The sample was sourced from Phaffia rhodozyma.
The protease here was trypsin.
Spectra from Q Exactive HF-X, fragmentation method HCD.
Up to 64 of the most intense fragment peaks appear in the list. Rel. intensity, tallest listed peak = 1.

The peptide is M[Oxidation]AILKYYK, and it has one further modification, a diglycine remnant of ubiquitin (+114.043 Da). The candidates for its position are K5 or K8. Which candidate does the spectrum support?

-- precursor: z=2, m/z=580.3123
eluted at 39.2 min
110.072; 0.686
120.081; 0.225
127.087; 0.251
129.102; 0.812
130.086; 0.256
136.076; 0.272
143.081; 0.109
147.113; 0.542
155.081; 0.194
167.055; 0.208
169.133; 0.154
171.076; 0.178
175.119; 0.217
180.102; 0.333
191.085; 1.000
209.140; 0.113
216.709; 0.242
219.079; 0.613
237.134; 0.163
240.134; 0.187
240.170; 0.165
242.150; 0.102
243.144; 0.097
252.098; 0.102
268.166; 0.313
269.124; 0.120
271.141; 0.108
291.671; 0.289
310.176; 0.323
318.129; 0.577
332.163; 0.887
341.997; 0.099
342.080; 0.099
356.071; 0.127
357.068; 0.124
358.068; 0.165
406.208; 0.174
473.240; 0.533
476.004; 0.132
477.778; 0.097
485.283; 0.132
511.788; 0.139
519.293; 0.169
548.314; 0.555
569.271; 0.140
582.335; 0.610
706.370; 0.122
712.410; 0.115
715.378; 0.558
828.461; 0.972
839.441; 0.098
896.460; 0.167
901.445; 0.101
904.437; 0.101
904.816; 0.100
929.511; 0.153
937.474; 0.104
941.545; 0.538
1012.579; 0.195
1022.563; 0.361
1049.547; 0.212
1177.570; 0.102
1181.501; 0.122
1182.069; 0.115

With the modification at K5, the peptide reads M[Oxidation]AILK[GG]YYK. Ion(s) y1 at 147.113, y2 at 310.176 and y3 at 473.240: match for K5, no match for K8.

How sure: 0.99
Fragment matches:
147.113 → y1
310.176 → y2
473.240 → y3
715.378 → y4
828.461 → y5
941.545 → y6
1012.579 → y7
219.079 → b2
332.163 → b3
129.102 → y1-18
130.086 → y1-17
155.081 → b2-64
268.166 → b3-64
191.085 → a2
548.314 → precursor-64^2
519.293 → int. LK[GG]Y
569.271 → int. K[GG]YY
136.076 → Y immonium